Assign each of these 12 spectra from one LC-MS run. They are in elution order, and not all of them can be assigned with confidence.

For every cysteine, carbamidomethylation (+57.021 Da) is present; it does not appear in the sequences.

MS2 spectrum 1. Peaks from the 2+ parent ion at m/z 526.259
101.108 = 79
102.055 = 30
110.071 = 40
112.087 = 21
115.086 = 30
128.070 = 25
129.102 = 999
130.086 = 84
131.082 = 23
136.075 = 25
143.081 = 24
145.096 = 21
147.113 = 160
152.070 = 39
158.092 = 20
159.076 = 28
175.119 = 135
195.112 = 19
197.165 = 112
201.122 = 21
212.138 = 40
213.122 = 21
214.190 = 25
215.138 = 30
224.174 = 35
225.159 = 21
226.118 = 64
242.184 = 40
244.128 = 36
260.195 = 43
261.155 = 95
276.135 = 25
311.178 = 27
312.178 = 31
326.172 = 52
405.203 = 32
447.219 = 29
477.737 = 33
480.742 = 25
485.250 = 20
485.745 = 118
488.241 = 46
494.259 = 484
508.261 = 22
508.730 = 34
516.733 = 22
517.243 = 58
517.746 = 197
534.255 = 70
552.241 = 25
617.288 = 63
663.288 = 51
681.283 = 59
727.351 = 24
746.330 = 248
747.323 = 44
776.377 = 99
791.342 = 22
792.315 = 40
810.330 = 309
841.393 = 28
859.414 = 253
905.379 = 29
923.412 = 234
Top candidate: KIEEM(ox)TER 98%
Molecular formula: C42H74N12O17S; Backbone bonds with an ion: 6 of 7; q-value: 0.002; Order not shown by the fragments: T6-E7
Explained peaks:
| m/z | ion |
|---|---|
| 101.11 | a1 |
| 102.06 | imm(E) |
| 112.09 | imm(R-NH3) |
| 158.09 | y1-NH3 |
| 175.12 | y1 |
| 214.19 | a2 |
| 224.17 | b2-H2O |
| 225.16 | b2-NH3 |
| 242.18 | b2 |
| 405.20 | y3 |
| 488.24 | y4-CH4SO |
| 494.26 | p-CH4SO++ |
| 517.24 | p-H2O++ |
| 517.75 | p-NH3++ |
| 552.24 | y4 |
| 617.29 | y5-CH4SO |
| 663.29 | y5-H2O |
| 681.28 | y5 |
| 746.33 | y6-CH4SO |
| 792.32 | y6-H2O |
| 810.33 | y6 |
| 859.41 | y7-CH4SO |
| 923.41 | y7 |

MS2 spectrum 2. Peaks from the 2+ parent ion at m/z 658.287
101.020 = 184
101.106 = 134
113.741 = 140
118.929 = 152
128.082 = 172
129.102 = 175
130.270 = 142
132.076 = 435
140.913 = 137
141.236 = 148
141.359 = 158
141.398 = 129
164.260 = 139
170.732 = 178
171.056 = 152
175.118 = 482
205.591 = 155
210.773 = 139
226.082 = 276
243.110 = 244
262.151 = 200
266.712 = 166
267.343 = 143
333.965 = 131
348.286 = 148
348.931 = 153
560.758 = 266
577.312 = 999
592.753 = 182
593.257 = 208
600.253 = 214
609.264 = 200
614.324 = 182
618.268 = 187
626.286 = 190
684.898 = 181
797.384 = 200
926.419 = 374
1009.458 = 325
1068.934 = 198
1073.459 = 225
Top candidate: NQM(ox)EENEHLR 65%; alternatively other 35%
Explained peaks:
| m/z | ion |
|---|---|
| 175.12 | y1 |
| 226.08 | b2-NH3 |
| 243.11 | b2 |
| 592.75 | y9-NH3++ |
| 593.26 | y9-NH3++ iso1 |
| 626.29 | p-CH4SO++ |
| 797.38 | y6 |
| 926.42 | y7 |
| 1009.46 | y8-CH4SO |
| 1073.46 | y8 |

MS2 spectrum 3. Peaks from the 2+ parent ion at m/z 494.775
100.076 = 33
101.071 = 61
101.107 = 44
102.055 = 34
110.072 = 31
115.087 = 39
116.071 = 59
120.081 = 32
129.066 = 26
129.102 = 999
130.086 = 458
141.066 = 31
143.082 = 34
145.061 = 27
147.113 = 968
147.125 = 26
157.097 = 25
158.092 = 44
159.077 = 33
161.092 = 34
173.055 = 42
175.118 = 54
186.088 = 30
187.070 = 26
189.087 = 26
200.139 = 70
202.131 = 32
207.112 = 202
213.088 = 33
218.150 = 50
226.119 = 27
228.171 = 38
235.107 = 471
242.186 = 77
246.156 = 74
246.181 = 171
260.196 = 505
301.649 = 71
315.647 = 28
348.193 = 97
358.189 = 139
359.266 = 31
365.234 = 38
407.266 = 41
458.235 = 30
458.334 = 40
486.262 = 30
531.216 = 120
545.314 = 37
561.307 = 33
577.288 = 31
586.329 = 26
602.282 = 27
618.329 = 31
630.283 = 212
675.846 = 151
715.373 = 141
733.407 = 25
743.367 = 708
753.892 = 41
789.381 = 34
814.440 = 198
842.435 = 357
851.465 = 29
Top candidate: SGDRDVLVK 90%
Molecular formula: C41H73N13O15; Backbone bonds with an ion: 6 of 8; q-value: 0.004; Order not shown by the fragments: S1-G2, R4-D5
Explained peaks:
| m/z | ion |
|---|---|
| 101.11 | imm(K) |
| 129.10 | y1-H2O |
| 130.09 | y1-NH3 |
| 145.06 | b2 |
| 147.11 | y1 |
| 173.06 | GD internal |
| 228.17 | y2-H2O |
| 246.18 | y2 |
| 315.65 | b6++ |
| 359.27 | y3 |
| 365.23 | y6++ |
| 458.33 | y4 |
| 486.26 | p-NH3++ |
| 531.22 | b5 |
| 630.28 | b6 |
| 715.37 | a7 |
| 743.37 | b7 |
| 814.44 | a8 |
| 842.44 | b8 |

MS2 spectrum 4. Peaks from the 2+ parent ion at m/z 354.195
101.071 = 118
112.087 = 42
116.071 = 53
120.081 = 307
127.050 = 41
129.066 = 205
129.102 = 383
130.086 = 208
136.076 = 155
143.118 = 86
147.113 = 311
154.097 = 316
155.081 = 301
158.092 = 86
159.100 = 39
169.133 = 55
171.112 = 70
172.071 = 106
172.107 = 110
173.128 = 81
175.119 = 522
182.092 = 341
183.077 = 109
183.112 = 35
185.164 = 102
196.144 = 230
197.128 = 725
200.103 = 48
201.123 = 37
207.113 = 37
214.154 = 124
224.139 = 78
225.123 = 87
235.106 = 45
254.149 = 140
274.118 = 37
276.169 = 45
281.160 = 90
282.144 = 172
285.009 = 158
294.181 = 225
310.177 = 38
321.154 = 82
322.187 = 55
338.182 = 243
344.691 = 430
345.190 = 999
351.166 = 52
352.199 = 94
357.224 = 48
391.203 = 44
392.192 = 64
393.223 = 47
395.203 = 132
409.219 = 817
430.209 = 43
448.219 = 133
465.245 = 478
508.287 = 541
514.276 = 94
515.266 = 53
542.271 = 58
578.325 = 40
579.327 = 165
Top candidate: no confident match

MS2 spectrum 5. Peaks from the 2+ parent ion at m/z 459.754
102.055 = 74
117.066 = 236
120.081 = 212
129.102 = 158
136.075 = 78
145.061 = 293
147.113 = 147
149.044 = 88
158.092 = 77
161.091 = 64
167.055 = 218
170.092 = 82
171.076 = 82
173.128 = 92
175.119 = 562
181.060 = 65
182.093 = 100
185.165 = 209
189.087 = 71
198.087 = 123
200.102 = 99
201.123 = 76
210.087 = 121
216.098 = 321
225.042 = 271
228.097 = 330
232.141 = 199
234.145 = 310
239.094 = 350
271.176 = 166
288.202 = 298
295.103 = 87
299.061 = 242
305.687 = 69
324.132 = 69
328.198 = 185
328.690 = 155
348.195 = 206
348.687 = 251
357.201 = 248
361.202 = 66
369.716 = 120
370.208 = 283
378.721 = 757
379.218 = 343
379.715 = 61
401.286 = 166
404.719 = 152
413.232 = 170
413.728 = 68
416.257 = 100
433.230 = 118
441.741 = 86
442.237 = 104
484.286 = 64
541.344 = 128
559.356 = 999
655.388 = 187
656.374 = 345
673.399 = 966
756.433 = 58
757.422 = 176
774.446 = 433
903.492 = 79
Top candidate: GSTNTGLLR 95%
Molecular formula: C37H67N13O14; Backbone bonds with an ion: 6 of 8; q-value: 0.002; Order not shown by the fragments: G1-S2, T5-G6
Explained peaks:
| m/z | ion |
|---|---|
| 117.07 | a2 |
| 145.06 | b2 |
| 158.09 | y1-NH3 |
| 161.09 | ST-CO internal |
| 171.08 | ST-H2O internal |
| 175.12 | y1 |
| 189.09 | ST internal |
| 198.09 | TN-H2O internal |
| 216.10 | TN internal |
| 228.10 | b3-H2O |
| 271.18 | y2-NH3 |
| 288.20 | y2 |
| 328.20 | y6-H2O++ |
| 328.69 | y6-NH3++ |
| 378.72 | y7-H2O++ |
| 379.22 | y7-NH3++ |
| 401.29 | y3 |
| 541.34 | y5-H2O |
| 559.36 | y5 |
| 655.39 | y6-H2O |
| 656.37 | y6-NH3 |
| 673.40 | y6 |
| 756.43 | y7-H2O |
| 757.42 | y7-NH3 |
| 774.45 | y7 |

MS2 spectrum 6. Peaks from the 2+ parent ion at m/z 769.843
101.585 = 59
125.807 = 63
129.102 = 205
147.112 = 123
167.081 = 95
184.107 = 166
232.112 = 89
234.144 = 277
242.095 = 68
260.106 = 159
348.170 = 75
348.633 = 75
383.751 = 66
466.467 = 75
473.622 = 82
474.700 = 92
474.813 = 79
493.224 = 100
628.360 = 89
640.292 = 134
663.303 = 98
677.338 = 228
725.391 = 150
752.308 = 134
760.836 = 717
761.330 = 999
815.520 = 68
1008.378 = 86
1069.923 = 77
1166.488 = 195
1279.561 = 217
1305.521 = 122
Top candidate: QMLEMEREEESK 55%; alternatively other 45%
Explained peaks:
| m/z | ion |
|---|---|
| 129.10 | y1-H2O |
| 147.11 | y1 |
| 232.11 | a2 |
| 234.14 | y2 |
| 242.10 | b2-H2O |
| 260.11 | b2 |
| 640.29 | y10++ |
| 760.84 | p-H2O++ |
| 761.33 | p-NH3++ |
| 1166.49 | y9 |
| 1279.56 | y10 |
| 1305.52 | b10 |

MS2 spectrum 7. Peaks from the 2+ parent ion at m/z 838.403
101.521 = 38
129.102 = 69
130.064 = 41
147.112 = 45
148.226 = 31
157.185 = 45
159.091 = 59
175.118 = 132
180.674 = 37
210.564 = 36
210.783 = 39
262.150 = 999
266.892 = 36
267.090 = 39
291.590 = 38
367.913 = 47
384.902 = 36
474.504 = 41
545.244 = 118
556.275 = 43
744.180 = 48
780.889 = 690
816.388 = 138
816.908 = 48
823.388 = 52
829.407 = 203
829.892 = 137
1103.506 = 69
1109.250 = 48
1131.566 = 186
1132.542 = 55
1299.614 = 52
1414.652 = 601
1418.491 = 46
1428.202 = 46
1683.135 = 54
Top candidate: DSWRPTSATTPVDSR 90%
Molecular formula: C70H110N22O26; Backbone bonds with an ion: 5 of 14; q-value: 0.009; Order not shown by the fragments: S2-R4, P5-T10, P11-D13
Explained peaks:
| m/z | ion |
|---|---|
| 159.09 | imm(W) |
| 175.12 | y1 |
| 262.15 | y2 |
| 545.24 | b4 |
| 556.28 | y5-NH3 |
| 780.89 | y14++ |
| 829.89 | p-NH3++ |
| 1103.51 | b10 |
| 1131.57 | y11 |
| 1414.65 | b13 |

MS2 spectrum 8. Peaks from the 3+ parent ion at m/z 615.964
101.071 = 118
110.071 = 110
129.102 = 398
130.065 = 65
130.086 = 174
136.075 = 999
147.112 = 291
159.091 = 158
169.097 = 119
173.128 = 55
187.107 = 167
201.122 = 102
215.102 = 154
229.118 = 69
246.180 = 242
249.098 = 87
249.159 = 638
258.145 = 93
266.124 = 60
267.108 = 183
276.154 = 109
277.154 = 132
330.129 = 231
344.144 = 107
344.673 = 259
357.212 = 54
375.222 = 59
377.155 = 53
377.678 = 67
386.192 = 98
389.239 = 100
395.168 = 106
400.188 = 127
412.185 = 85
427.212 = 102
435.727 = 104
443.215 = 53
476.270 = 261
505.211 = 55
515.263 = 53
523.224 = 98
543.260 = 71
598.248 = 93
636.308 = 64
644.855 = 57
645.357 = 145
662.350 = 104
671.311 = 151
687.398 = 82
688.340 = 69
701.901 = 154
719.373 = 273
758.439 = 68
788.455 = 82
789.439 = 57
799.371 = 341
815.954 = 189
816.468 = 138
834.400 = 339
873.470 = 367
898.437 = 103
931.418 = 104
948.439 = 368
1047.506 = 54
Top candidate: no peptide assigned

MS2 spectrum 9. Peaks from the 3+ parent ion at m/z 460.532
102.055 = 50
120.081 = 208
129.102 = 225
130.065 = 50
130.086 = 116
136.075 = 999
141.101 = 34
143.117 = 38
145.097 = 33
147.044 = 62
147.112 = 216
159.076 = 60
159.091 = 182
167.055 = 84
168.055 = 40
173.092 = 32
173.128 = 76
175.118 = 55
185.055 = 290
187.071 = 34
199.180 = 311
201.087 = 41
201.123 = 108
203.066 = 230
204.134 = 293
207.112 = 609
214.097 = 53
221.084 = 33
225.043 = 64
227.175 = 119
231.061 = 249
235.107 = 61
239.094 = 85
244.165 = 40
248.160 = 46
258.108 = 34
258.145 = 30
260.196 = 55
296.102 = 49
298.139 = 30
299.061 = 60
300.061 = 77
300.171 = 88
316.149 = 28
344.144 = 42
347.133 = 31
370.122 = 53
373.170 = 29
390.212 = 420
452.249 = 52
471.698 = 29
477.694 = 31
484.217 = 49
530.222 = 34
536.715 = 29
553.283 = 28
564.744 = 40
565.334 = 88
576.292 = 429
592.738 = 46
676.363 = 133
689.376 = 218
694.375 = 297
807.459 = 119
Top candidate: unidentified

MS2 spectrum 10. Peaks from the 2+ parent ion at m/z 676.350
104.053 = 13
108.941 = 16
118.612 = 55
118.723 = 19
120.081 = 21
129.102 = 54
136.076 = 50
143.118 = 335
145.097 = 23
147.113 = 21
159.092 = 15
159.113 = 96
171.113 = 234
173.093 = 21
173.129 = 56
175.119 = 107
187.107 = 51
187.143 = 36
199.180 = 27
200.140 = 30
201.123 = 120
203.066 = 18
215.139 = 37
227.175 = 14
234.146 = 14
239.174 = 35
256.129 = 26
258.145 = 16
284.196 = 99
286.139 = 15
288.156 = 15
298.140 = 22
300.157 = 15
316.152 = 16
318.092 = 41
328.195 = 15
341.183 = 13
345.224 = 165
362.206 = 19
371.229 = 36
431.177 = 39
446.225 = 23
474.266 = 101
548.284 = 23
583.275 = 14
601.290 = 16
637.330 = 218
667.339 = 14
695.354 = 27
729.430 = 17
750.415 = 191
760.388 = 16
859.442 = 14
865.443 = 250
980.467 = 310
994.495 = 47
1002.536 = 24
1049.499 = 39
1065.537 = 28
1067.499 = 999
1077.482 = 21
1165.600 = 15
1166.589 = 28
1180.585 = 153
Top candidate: GLISDDLYEGIR with an M+1 precursor 90%
Molecular formula: C59H95N15O21; Backbone bonds with an ion: 9 of 11; Order not shown by the fragments: G1-L2, G10-I11
Explained peaks:
| m/z | ion |
|---|---|
| 136.08 | imm(Y) |
| 143.12 | a2 |
| 171.11 | b2 |
| 173.13 | IS-CO internal |
| 175.12 | y1 |
| 199.18 | LI-CO internal |
| 201.12 | IS internal |
| 203.07 | SD internal |
| 227.18 | LI internal |
| 284.20 | b3 |
| 298.14 | ISD-H2O internal |
| 300.16 | EGI internal |
| 316.15 | ISD internal |
| 318.09 | SDD internal |
| 328.20 | y3-NH3 |
| 345.22 | y3 |
| 371.23 | b4 |
| 431.18 | ISDD internal |
| 474.27 | y4 |
| 583.28 | b6-H2O |
| 637.33 | y5 |
| 667.34 | p-NH3++ |
| 750.42 | y6 |
| 865.44 | y7 |
| 980.47 | y8 |
| 1049.50 | y9-H2O |
| 1067.50 | y9 |
| 1180.59 | y10 |
Probably mixed in: SVTAEGLFWGASK (2+), giving y1 147.11, b2 187.11, y2 234.15, b3 288.16, y4 362.21, y5 548.28, y6 695.35, y9 994.50, y10 1065.54, y11 1166.59

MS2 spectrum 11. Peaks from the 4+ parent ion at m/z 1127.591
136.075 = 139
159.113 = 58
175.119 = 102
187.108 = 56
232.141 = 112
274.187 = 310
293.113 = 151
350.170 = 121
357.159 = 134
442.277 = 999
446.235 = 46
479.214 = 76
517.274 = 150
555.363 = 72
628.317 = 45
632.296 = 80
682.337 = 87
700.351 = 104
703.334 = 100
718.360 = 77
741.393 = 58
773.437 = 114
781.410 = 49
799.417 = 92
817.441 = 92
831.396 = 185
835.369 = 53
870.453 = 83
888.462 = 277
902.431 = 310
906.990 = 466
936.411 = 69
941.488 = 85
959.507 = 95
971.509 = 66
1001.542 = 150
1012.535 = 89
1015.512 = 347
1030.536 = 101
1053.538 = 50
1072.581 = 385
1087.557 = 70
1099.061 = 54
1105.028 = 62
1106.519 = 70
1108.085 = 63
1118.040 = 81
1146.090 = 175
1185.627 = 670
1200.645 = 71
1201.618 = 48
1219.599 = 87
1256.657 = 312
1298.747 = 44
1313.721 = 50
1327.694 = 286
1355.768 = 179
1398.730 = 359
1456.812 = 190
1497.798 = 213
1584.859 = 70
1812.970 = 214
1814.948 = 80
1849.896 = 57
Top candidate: no peptide assigned

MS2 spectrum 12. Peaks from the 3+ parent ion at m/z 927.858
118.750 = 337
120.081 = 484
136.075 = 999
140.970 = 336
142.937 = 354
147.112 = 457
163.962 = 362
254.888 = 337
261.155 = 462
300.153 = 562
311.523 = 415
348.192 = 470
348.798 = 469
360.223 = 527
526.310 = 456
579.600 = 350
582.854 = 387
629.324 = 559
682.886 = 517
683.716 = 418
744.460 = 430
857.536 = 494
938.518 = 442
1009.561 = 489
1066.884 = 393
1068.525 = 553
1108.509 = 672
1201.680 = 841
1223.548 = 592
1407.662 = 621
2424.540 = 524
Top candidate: no peptide assigned

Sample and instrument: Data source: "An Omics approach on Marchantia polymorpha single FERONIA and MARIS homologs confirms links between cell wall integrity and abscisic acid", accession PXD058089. Source organism: Marchantia polymorpha. enzyme=trypsin. Instrument and fragmentation method: Q Exactive Plus, HCD.